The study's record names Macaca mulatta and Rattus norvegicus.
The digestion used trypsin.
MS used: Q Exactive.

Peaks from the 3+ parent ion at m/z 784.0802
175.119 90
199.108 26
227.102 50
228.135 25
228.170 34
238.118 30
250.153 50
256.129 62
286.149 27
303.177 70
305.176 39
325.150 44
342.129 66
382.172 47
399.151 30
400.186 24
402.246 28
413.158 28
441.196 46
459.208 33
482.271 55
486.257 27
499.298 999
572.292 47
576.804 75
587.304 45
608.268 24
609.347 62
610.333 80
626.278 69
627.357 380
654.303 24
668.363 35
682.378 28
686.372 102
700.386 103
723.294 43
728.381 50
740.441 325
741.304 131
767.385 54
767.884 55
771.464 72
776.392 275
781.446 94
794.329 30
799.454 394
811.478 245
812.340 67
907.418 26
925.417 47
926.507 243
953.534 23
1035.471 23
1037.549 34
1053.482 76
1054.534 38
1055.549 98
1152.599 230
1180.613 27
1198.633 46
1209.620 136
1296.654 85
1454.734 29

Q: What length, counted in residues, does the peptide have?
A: 22 residues long.

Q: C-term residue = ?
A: Arginine, R.

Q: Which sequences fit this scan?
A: VKEESLLPGTSGPEDALQPVQR
ID confidence: 99%

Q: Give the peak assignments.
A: y4 499.30, b7 799.45, y5 627.36, y6 740.44, y15++ 776.39, y7 811.48, y8 926.51, y10 1152.60, y11 1209.62, b6 686.37, y9 1055.55, b7-H2O 781.45, y1 175.12, y12 1296.65, y5-NH3 610.33, y10++ 576.80, a7 771.46, y2 303.18, internal PED 342.13, internal PGT 256.13, y15-NH3++ 767.88, y4-NH3 482.27, y15-H2O++ 767.39, internal PE 227.10, y4++ 250.15, b12 1198.63, b6-H2O 668.36, b10-NH3 1037.55, b2 228.17, internal EESL 459.21, internal GPED 399.15, internal PGT-H2O 238.12, y14 1454.73, y3 402.25, y2-NH3 286.15, b12-H2O 1180.61, b4 486.26, internal PE-CO 199.11, internal VQ 228.14, b9 953.53

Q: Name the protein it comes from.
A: A kinase-anchoring proteins AKAP-5 and AKAP-12 calmodulin (CaM)-binding domain-containing protein (EGK_15252, G7MQ44, Macaca mulatta), residues 996 to 1017 (shared; other genes: 1).

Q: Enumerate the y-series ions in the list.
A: y1, y2, y3, y4, y5, y6, y7, y8, y9, y10, y11, y12, y14 and y15.

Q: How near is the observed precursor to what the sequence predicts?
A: Against the calculated m/z of 784.0798, the error is +0.5 ppm.